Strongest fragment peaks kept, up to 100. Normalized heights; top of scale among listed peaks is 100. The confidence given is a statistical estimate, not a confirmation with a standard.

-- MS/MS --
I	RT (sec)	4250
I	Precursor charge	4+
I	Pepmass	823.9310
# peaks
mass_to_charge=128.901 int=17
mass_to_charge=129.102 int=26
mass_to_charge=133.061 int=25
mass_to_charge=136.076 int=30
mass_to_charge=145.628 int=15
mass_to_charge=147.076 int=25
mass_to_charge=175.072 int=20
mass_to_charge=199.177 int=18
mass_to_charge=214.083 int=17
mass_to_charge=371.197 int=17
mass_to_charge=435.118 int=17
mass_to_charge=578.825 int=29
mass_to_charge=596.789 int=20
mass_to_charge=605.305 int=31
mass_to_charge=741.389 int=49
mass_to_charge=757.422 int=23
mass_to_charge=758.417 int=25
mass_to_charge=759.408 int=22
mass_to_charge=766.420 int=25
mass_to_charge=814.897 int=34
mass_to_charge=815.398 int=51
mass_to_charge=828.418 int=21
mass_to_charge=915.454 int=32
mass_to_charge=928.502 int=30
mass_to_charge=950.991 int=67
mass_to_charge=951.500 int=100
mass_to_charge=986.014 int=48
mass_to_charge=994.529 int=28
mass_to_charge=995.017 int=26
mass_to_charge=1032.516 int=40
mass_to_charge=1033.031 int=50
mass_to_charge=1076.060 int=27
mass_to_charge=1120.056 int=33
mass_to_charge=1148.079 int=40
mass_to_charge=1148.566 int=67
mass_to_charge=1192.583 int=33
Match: IITHPNFNGNTLDNDIMLIKLSSPATLN(-nh3)SR
Assignment confidence: 0.35
Peak labels: 741.389: y7, 371.197: y7++, 828.418: y8, 915.454: y9, 578.825: y11++, 757.422: y14++, 928.502: y17++, 986.014: y18++, 605.305: b11++, 1192.583: b11-NH3, 596.789: b11-NH3++, 199.177: a2

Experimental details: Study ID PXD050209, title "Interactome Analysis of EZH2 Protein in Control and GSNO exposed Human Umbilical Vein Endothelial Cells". Sample species: Homo sapiens. Sample details: strain: HUVEC; material: endothelial cell lysate; extract: EZH2 immunoprecipitate. Proteolytic enzyme: trypsin. MS instrument: Orbitrap Exploris 240 | fragmentation: HCD.